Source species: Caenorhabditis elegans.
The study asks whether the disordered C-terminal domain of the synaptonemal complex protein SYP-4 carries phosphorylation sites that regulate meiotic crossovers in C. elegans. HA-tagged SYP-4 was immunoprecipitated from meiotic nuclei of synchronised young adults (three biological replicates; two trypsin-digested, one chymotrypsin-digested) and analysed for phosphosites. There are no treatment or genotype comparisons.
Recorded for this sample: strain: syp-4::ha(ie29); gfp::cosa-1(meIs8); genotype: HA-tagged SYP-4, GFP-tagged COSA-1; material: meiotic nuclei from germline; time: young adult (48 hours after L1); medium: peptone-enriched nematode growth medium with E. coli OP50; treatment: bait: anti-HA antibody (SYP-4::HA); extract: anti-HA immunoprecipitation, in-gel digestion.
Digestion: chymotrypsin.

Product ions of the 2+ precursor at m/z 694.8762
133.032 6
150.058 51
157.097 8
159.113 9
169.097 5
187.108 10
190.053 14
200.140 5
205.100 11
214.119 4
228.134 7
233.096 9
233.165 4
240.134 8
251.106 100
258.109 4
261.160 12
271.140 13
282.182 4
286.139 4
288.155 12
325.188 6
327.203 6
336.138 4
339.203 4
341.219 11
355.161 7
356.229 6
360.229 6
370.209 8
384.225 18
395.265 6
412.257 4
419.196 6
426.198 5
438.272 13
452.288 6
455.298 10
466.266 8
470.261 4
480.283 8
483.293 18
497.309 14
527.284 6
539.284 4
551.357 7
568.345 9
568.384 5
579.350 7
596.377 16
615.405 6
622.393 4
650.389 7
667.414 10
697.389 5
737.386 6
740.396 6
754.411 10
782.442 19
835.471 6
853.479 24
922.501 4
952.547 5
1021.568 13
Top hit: VGVNLLADAVSVTM
Confidence in the match: firm
PTMs: none
Chemical formula: C60H105N15O20S
Mass error: -0.2 ppm
Backbone bonds with an ion: 10 of 13
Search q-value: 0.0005
Organism: Caenorhabditis elegans
Residues the ladder does not order: V1-G2, V3-N4, S11-V12
Matched peaks:
150.058,y1
251.106,y2
157.097,b2
370.209,b4
483.293,b5
596.377,b6
667.414,b7
782.442,b8
853.479,b9
952.547,b10
233.096,y2-H2O
419.196,y4-H2O
466.266,b5-NH3
579.350,b6-NH3
650.389,b7-NH3
835.471,b9-H2O
1021.568,b11-H2O
455.298,a5
568.384,a6
159.113,internal-VS-CO
169.097,internal-VS-H2O
187.108,internal-VS
200.140,internal-NL-CO
214.119,internal-VN
228.134,internal-NL
258.109,internal-ADA
271.140,internal-GVN
286.139,internal-DAV
288.155,internal-SVT
327.203,internal-VNL
341.219,internal-NLL
384.225,internal-GVNL
412.257,internal-NLLA